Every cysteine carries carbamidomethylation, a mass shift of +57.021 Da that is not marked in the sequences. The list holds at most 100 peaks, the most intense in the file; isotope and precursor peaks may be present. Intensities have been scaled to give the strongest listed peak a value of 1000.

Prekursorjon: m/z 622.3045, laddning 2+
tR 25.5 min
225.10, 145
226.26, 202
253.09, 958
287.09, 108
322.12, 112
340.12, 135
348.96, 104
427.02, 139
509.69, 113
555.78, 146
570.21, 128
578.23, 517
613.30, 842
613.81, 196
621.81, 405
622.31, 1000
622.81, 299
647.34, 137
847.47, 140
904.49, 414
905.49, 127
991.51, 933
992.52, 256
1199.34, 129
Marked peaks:
- 647.34: y6+
- 847.47: y8+
- 904.49: y9+
- 991.51: y10+
- 253.09: b2+
- 340.12: b3+
- 555.78: y11-H2O++
- 322.12: b3-H2O+
- 225.10: a2+
- 613.30: precursor-H2O++
- 622.31: precursor++
- 622.81: precursor++ iso1
- 905.49: y9+ iso1
- 992.52: y10+ iso1
Proposed sequence: DHSGSLGSSQLR
Confidence in the match: 90%
Also possible: none found
Mods: none | Elemental formula: C49H82N18O20 | Protein match: Calpain small subunit 2 (CAPNS2, Q96L46) | Organism: Homo sapiens | Order not shown by the fragments: D1-H2, S5-L6, G7-R12

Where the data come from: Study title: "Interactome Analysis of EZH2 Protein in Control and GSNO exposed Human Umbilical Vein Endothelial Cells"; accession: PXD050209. Organism(s): Homo sapiens. The sample: strain: HUVEC; material: endothelial cell lysate; extract: EZH2 immunoprecipitate; treatment: GSNO; dose: 100 µM. Digestion of the proteins employed trypsin. MS instrument: Orbitrap Exploris 240 | fragmentation: HCD.